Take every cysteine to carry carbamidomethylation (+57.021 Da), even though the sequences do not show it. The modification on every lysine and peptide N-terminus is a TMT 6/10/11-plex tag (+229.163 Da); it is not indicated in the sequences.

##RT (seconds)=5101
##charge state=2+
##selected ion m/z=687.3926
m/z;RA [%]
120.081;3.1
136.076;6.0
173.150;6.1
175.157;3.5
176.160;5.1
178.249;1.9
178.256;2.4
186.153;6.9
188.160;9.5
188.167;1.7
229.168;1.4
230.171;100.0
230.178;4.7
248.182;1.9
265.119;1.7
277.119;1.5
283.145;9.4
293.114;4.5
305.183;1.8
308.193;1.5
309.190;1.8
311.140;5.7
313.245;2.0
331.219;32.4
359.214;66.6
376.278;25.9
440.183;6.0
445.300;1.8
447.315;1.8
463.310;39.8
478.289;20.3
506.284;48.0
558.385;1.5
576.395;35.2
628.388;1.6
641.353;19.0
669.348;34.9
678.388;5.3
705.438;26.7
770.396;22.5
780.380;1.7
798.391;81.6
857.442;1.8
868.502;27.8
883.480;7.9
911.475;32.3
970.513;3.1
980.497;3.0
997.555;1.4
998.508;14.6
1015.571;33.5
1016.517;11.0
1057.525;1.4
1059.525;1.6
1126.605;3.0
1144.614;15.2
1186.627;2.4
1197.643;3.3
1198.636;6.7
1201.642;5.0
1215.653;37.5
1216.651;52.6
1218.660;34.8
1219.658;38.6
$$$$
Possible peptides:
  EFYELSK: 99%
Modifications: only the fixed ones
Elemental formula: C59[13C]8H102N10[15N]2O18
Precursor mass error: +4.5 ppm
Cleavages seen: 6 of 6
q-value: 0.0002
From protein: 2-hydroxyglutaryl-CoA dehydratase D-component (Dhaf_3912, B8FSD9)
Residues: 181-187
Neutral mass: 1372.771 Da
Stretches of unproven order: none
What each peak is:
immonium F 120.081
immonium Y 136.076
whole tag 230.171
int(YE-CO) 265.119
int(FY-CO) 283.145
int(YE) 293.114
int(FY) 311.140
a1 331.219
b1 359.214
y1 376.278
int(FYE) 440.183
y2-H2O 445.300
y2 463.310
a2 478.289
b2 506.284
y3-H2O 558.385
y3 576.395
a3 641.353
b3 669.348
p-H2O^2+ 678.388
y4 705.438
a4 770.396
b4-H2O 780.380
b4 798.391
y5 868.502
a5 883.480
b5 911.475
a6 970.513
b6-H2O 980.497
y6-H2O 997.555
b6 998.508
y6 1015.571

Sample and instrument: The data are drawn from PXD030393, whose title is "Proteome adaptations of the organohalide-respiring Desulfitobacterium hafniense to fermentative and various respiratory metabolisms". The analysed material came from Desulfitobacterium hafniense DCB-2. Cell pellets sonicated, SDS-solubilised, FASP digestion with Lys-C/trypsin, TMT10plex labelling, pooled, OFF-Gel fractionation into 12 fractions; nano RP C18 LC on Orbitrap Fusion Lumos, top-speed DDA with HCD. The sample: strain: DCB-2; material: cells; extract: OFF-Gel peptide fraction; fraction: 02. Digestion enzyme: trypsin. Instrument used: Orbitrap Fusion Lumos. Fragmentation used: HCD.